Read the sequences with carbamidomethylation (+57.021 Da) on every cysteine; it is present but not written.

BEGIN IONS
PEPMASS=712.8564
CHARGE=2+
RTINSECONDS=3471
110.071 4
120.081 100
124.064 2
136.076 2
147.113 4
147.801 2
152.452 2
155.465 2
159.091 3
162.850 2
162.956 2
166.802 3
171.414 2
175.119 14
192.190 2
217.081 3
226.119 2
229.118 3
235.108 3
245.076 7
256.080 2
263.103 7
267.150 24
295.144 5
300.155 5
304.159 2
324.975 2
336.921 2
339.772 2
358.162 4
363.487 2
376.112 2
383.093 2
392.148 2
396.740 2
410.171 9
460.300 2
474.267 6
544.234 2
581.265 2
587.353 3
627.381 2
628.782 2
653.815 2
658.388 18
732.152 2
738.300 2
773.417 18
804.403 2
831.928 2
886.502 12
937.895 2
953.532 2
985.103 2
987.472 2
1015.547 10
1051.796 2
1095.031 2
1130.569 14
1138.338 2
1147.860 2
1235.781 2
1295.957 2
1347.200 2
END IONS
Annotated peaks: 175.12 [y1], 304.16 [y2], 474.27 [y4], 587.35 [y5], 658.39 [y6], 773.42 [y7], 886.50 [y8], 1015.55 [y9], 1130.57 [y10], 295.14 [b2], 410.17 [b3], 267.15 [a2], 217.08 [int. DE-28], 229.12 [int. LD], 235.11 [int. FD-28], 245.08 [int. DE], 263.10 [int. FD], 300.16 [int. LDA], 358.16 [int. DEL], 392.15 [int. FDE], 120.08 [imm F]
Peptide matches:
#1 FFDELDALAVER: firm
Calculated monoisotopic mass: 1423.6983 Da | Error: -0.1 ppm | Bond coverage: 9 of 11 | Neutral mass: 1423.698 Da

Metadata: Sample origin: Homo sapiens. The sample: clinical group: histologically normal; time: adult; material: monocytes; extract: basic reversed-phase peptide fractionation; method: basic reversed-phase fractionation, LTQ Orbitrap Velos; fraction: 25. MS2 fragmentation method: HCD.